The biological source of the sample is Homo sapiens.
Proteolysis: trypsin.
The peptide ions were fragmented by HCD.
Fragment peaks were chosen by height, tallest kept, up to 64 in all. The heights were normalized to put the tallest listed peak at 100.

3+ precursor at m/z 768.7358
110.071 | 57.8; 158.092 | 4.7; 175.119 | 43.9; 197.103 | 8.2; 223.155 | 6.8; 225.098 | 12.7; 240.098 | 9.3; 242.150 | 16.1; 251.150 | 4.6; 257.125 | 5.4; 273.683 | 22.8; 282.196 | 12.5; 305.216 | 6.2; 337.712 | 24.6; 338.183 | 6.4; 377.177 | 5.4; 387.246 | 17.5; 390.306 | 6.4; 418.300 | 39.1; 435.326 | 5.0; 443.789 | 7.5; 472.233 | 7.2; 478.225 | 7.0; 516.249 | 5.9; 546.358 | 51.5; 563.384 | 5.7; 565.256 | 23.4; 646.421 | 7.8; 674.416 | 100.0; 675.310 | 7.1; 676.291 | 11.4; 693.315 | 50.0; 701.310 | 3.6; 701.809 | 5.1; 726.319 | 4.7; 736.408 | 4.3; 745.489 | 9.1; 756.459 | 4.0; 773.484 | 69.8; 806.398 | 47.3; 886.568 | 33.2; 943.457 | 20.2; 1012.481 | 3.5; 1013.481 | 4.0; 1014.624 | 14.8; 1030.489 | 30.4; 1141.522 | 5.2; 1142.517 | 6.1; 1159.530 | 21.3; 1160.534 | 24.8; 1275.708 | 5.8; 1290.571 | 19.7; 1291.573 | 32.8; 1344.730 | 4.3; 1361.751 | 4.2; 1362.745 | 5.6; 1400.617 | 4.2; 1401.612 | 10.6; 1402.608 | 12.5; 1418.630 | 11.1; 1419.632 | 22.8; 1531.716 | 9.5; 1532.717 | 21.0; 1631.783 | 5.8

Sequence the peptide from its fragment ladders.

The precursor sits at m/z 768.7358 with charge 3+, so the neutral mass is 2303.186 Da.

y ladder as read from the C-terminus, with water plus a proton (19.018) as the base:
y1 175.119: +156.101 = R
y3 377.177: +202.058 = a gap (could be A + M, or D + S, in either order)
y4 478.225: +101.048 = T
y5 565.256: +87.031 = S
y6 693.315: +128.059 = Q
y7 806.398: +113.083 = L/I
y8 943.457: +137.059 = H
y9 1030.489: +87.032 = S
y10 1159.530: +129.041 = E
y11 1290.571: +131.041 = M
y12 1418.630: +128.059 = Q
y13 1531.716: +113.086 = L/I
Step from the final y ion to the whole peptide (MH+): 772.48 = a stretch that the mass alone does not identify

b-ion ladder, read starting at the N-terminus, from a single proton (1.007):
b1 418.300: +417.293 = L/I with the terminal +304.21
b2 546.358: +128.058 = Q
b3 674.416: +128.058 = Q
b4 773.484: +99.068 = V
b5 886.568: +113.084 = L/I
b6 1014.624: +128.056 = Q
b? 1361.751: +347.127 = a stretch that the mass alone does not identify

Result: [TMTpro]-LQQVLQMESHLQST(202.058 Da)R, incomplete where a mass is shown. Read L as L or I.

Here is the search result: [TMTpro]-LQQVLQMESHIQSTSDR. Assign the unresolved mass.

The gap of 202.058 is SD, calculated 202.059.
The whole peptide comes to 2303.186 Da, against 2303.186 measured.

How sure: 0.99
What each peak is:
175.12: y1
377.18: y3
478.23: y4
565.26: y5
693.32: y6
806.40: y7
943.46: y8
472.23: y8++
1030.49: y9
1159.53: y10
1290.57: y11
1418.63: y12
1531.72: y13
418.30: b1
546.36: b2
674.42: b3
773.48: b4
886.57: b5
1014.62: b6
1361.75: b9
158.09: y1-NH3
675.31: y6-H2O
676.29: y6-NH3
1012.48: y9-H2O
1141.52: y10-H2O
1400.62: y12-H2O
1401.61: y12-NH3
701.31: y12-NH3++
756.46: b4-NH3
390.31: a1
646.42: a3
745.49: a4
197.10: SH-CO internal
223.16: HI-CO internal
225.10: SH internal
242.15: LQ internal
251.15: HI internal
257.13: QQ internal
338.18: SHI internal
110.07: imm H
305.22: whole tag
701.81: y12-NH3++ isotope
1013.48: y9-H2O isotope
1142.52: y10-H2O isotope
1160.53: y10 isotope
1362.75: b9 isotope
1402.61: y12-NH3 isotope